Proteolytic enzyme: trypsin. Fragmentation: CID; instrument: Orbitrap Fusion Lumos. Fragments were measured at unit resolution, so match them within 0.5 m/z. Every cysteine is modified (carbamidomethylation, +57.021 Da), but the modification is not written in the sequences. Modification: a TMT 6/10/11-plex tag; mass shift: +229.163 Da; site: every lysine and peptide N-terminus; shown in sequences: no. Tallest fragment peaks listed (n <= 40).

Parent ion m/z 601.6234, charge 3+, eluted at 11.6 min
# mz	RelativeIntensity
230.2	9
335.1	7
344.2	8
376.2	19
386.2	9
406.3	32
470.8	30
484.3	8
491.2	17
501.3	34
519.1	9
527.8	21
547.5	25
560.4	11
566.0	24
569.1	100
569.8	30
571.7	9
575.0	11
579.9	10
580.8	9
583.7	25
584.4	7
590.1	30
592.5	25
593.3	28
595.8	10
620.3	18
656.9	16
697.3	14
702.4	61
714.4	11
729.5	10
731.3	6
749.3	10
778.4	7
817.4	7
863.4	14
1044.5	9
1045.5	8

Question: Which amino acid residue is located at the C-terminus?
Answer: The residue is lysine (K).

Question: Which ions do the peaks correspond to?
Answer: y(1) +K at 376.2, y(2) +D at 491.2, y(3) +E at 620.3, y(4) +E at 749.3, y(5) +N at 863.4, b(3) +DQS at 560.4, b(4) +H at 697.3, b(5)²⁺ +N at 406.3, b(6)²⁺ +E at 470.8, b(7)²⁺ +N at 527.8, b(8)²⁺ +E at 592.5, b(10)²⁺ +ED at 714.4, y(4)-H2O at 731.3, b(8)-NH3²⁺ or b(8)-H2O²⁺ at 583.7, b(9)²⁺ or y(9)-H2O²⁺ at 656.9, precursor-H2O³⁺ at 595.8

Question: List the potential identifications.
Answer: DQSHNENEEDK (near certain, 99%)

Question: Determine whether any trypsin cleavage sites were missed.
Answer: The peptide contains none.